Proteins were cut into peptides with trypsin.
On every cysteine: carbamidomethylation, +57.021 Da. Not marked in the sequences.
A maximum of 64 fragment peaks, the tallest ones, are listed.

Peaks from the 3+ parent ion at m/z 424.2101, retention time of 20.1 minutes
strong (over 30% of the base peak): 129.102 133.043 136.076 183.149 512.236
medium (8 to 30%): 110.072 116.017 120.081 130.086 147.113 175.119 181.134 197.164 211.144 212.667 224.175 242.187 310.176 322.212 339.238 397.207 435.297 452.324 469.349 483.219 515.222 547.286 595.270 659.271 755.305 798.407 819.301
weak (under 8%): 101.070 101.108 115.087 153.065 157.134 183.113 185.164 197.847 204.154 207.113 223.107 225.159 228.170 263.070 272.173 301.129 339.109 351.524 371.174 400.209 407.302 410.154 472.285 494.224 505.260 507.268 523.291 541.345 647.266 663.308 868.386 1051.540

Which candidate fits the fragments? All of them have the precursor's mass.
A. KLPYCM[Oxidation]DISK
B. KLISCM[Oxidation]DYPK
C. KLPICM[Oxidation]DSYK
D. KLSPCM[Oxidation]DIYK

C, peptide KLPICM[Oxidation]DSYK. Matches among the b and y ions: 4 for A, 3 for B, 11 for C and 4 for D.

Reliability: 0.99
What each peak is: 129.102 (y1-H2O); 136.076 (immonium Y); 133.043 (immonium C(cam)); 512.236 (y4); 659.271 (y5); 819.301 (y6); 397.207 (y3); 147.113 (y1); 595.270 (y5-CH4SO); 755.305 (y6-CH4SO); 452.324 (b4); 310.176 (y2); 130.086 (y1-NH3); 435.297 (b4-NH3); 339.238 (b3); 242.187 (b2); 224.175 (b2-H2O); 515.222 (y8²⁺); 322.212 (b3-NH3); 371.174 (int. PIC); 410.154 (y6²⁺); 225.159 (b2-NH3); 494.224 (y4-H2O); 101.108 (a1); 868.386 (y7-CH4SO)